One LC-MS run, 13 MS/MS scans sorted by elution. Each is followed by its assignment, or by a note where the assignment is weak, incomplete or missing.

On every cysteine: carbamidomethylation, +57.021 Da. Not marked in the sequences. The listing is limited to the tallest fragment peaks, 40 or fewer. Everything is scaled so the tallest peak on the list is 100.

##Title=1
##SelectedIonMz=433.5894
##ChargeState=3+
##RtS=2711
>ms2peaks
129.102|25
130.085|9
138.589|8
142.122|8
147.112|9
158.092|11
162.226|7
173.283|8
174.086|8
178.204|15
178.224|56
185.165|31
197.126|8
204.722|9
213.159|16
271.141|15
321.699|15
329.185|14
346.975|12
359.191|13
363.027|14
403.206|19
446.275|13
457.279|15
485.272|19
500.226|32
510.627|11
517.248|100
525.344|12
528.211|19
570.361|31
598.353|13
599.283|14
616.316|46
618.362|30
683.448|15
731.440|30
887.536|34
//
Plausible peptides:
1. LK(gg)TLLVNNNR | very high, 99%
Explained peaks:
- 517.248: y4
- 616.316: y5
- 500.226: y4-NH3
- 570.361: b4
- 403.206: y3
- 683.448: b5
- 457.279: b3
- 599.283: y5-NH3
- 158.092: y1-NH3

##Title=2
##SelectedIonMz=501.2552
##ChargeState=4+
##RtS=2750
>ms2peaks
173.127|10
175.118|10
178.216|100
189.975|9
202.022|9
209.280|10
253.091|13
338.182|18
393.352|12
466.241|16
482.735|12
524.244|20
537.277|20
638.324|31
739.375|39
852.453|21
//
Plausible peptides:
1. ATVHDPETGK(gg)LTTAQYR | very high, 99%
Explained peaks:
- 739.375: y6
- 638.324: y5
- 852.453: y7
- 524.244: b5
- 537.277: y4
- 338.182: y2
- 466.241: y3
- 253.091: internal-HD
- 175.118: y1

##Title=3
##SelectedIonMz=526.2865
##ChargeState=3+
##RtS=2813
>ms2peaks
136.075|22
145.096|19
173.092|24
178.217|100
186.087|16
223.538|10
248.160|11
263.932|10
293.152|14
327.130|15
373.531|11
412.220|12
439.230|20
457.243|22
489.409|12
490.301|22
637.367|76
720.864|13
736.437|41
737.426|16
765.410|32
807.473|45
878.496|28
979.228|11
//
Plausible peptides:
1. QGTGLQGQAVFK(gg)TK | very high, 98%
Explained peaks:
- 637.367: y4
- 807.473: y6
- 736.437: y5
- 457.243: b5
- 490.301: y3
- 439.230: b5-H2O
- 186.087: b2
- 327.130: b4-NH3
- 248.160: y2

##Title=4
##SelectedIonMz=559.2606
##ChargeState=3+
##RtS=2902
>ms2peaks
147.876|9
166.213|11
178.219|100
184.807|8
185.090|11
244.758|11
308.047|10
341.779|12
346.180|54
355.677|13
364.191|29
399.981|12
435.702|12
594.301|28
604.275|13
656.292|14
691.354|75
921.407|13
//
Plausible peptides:
1. SPK(gg)DNVDDPTGNFR | high, 90%
Explained peaks:
- 691.354: y6
- 346.180: y6^2+
- 594.301: y5
- 656.292: b5
- 921.407: y8
- 435.702: b7^2+
- 185.090: b2

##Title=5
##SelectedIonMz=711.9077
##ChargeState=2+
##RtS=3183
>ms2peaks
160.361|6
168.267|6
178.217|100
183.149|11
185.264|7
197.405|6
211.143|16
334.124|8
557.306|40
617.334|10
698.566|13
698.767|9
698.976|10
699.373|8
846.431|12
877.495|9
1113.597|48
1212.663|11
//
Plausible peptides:
1. LPVPAVK(gg)DTVNR | high, 90%
Explained peaks:
- 1113.597: y9
- 557.306: y9^2+
- 211.143: b2
- 846.431: y6
- 1212.663: y10
- 183.149: a2

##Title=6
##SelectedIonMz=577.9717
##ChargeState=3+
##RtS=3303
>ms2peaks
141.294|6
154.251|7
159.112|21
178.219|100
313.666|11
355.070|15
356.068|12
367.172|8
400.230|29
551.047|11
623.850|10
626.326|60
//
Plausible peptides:
1. SVSSK(gg)VYQLPEPGAR | low, 60%
2. other | low, 40%
Explained peaks:
- 626.326: y6
- 400.230: y4
- 159.112: a2
- 313.666: y6^2+

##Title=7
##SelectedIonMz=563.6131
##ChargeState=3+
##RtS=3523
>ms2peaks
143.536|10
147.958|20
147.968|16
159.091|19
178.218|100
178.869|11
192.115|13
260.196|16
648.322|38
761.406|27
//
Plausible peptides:
1. EK(gg)NQWQLSADDLK | high, 90%
Explained peaks:
- 648.322: y6
- 761.406: y7
- 159.091: Imm-W
- 260.196: y2

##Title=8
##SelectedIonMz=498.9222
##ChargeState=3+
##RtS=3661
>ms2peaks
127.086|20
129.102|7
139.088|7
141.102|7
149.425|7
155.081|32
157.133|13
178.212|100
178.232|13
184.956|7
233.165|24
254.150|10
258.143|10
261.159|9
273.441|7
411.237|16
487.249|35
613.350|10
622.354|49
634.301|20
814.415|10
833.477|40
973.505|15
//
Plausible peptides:
1. FLFNPK(gg)GECIR | high, 90%
Explained peaks:
- 487.249: y7^2+
- 233.165: a2
- 634.301: y5
- 973.505: y7
- 261.159: b2

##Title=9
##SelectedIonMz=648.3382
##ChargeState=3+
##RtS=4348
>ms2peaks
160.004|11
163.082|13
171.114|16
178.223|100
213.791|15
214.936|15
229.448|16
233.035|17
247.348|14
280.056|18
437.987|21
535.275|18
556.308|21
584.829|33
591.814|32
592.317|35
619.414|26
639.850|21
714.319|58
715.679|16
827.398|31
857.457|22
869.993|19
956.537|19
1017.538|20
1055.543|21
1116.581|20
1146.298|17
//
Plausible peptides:
1. GIYQK(gg)AIEVLSDEHAR | high, 90%
Explained peaks:
- 714.319: y6
- 827.398: y7
- 1017.538: b8
- 171.114: b2

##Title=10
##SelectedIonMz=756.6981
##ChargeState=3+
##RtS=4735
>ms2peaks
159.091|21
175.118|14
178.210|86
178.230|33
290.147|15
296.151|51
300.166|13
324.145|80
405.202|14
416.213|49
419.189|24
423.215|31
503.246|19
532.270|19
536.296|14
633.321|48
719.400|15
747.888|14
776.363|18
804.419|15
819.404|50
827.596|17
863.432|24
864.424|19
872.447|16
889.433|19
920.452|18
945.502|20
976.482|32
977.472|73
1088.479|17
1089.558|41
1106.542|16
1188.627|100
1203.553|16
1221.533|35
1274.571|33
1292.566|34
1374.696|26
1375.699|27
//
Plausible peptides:
1. GK(gg)LFDSTIADEGTWTLEDR | very high, 99%
Explained peaks:
- 977.472: y8
- 819.404: y6
- 633.321: y5
- 1221.533: y10
- 1292.566: y11
- 1274.571: b11-NH3
- 423.215: b7-H2O^2+
- 419.189: y3
- 863.432: b7
- 159.091: Imm-W
- 532.270: y4
- 920.452: y7
- 1088.479: y9-H2O
- 290.147: y2
- 175.118: y1
- 300.166: b2

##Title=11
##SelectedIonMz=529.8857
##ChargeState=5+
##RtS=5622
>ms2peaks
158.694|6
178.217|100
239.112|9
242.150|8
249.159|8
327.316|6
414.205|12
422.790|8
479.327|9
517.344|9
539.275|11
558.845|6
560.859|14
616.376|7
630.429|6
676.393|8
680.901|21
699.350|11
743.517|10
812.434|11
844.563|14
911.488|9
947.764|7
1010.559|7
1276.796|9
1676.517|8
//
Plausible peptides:
1. YSFHDVKDYIQEYLTLLK(gg)KK | low, 45%
2. YSFHDVKDYIQEYLTLLKK(gg)K | low, 40%
Positional isomers that this scan does not fully resolve.
Explained peaks, taking the likeliest candidate:
- 680.901: y10-NH3^2+
- 844.563: y6
- 560.859: y8^2+
- 743.517: y5
- 517.344: y3
- 479.327: y7^2+
- 422.790: y6^2+
- 616.376: y9-H2O^2+
- 630.429: y4

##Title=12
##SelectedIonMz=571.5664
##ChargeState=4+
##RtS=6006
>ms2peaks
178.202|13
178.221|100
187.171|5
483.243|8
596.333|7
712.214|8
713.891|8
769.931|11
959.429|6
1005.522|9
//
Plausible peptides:
1. LTACSLVLLGHIFYVLGNHR | low, 60%
2. other | low, 40%
Explained peaks:
- 769.931: y13^2+
- 1005.522: y8
- 483.243: y4
- 596.333: y5

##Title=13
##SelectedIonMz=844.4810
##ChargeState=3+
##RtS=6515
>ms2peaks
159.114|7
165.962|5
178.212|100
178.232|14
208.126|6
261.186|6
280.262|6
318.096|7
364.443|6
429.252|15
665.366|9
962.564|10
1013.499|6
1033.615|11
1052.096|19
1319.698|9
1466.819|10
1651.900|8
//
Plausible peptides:
1. SVK(gg)PQILSVFGDIALAIGGEFKK | low, 60%
2. other | low, 40%
Explained peaks:
- 1052.096: y20^2+
- 429.252: b3
- 1033.615: y10
- 962.564: y9
- 665.366: y6
- 1651.900: y16
- 159.114: a2

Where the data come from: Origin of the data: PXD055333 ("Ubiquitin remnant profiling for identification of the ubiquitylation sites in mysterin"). Species: Homo sapiens. Experimental condition: strain: HEK293T; material: cells; genotype: mysterin RING finger and RZ finger mutant (H4014N/H4509A) overexpression; extract: K-ε-GG ubiquitin remnant peptide enrichment. Protease used: trypsin. MS2 spectra: HCD, acquired on Orbitrap Fusion Lumos.